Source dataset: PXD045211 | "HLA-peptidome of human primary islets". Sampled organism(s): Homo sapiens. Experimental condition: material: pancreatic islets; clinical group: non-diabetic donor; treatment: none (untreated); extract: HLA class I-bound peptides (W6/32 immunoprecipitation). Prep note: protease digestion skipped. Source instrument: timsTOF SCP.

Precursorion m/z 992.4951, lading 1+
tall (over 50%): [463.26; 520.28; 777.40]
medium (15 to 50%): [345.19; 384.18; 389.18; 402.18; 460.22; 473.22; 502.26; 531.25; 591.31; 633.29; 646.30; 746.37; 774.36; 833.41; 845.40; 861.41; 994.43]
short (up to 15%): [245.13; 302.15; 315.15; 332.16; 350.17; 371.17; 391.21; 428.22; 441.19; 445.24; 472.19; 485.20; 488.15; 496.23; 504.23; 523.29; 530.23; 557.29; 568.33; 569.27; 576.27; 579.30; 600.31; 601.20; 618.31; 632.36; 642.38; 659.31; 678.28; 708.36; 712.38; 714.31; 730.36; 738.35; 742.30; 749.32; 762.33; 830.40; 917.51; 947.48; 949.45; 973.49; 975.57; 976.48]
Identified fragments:
245.13 internal-PF
302.15 internal-GPF
315.15 internal-QW
332.16 internal-PFS
389.18 internal-GPFS
402.18 b3+
445.24 y4-H2O+
463.26 y4+
473.22 b4+
502.26 y5-H2O+
520.28 y5+
530.23 b5+
591.31 y6+
746.37 a7+
774.36 b7+
777.40 y7+
861.41 b8+
Putative peptide: SQWAGPFSI, probability 99%
Modified residues: none; Elemental formula: C47H65N11O13; Error: +11.6 ppm; Matched intensity: 50%; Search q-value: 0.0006; Protein: Protein furry homolog (FRY, Q5TBA9); Protein positions: 1128-1136; Taxon: Homo sapiens; Residues whose order the peaks leave open: S1-Q2, P6-F7